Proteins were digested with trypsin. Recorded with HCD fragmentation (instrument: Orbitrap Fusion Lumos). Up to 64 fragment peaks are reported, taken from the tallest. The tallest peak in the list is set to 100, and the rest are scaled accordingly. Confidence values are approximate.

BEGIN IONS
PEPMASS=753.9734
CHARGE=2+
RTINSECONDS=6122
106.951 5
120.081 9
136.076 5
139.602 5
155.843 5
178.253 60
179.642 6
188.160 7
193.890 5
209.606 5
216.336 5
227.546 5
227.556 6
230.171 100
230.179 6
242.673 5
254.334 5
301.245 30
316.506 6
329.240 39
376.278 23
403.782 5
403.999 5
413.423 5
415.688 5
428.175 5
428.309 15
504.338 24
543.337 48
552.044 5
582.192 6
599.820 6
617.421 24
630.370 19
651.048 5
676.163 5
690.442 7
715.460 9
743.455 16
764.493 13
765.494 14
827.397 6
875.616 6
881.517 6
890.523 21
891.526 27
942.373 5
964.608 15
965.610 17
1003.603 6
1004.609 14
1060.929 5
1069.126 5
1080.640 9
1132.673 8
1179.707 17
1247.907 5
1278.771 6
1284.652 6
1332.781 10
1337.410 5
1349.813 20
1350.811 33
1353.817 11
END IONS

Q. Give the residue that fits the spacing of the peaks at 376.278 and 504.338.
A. The difference is 128.060, which corresponds to glutamine (Q), residue mass 128.059.

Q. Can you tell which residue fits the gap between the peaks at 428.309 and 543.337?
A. A residue mass of 115.027, that of aspartate (D), matches the observed gap of 115.028.

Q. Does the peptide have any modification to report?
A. Yes - a TMT 6/10/11-plex tag on the N-terminus and a TMT 6/10/11-plex tag on K9.

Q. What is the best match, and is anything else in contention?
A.
1. [TMT6plex]-VVDSLFIQK[TMT6plex] (confidence 0.99)

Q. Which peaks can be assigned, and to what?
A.
ion	m/z
y1 +K[TMT6plex]	376.278
y2 +Q	504.338
y3 +I	617.421
y4 +F	764.493
y6 +SL	964.608
b1 +[TMT6plex]-V	329.240
b2 +V	428.309
b3 +D	543.337
b4 +S	630.370
b5 +L	743.455
b6 +F	890.523
b7 +I	1003.603
a1	301.245
a5	715.460
imm F	120.081
tag ion	230.171
y6 13C	965.610

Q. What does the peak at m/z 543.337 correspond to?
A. Ion: b3. m/z: 543.337. Corresponds to the first 3 residues (VVD), charge 1+.

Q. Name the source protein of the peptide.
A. ATPase (Dhaf_4768, B8FZ11), residues 103 to 111.

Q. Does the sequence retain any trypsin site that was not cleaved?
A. No, none.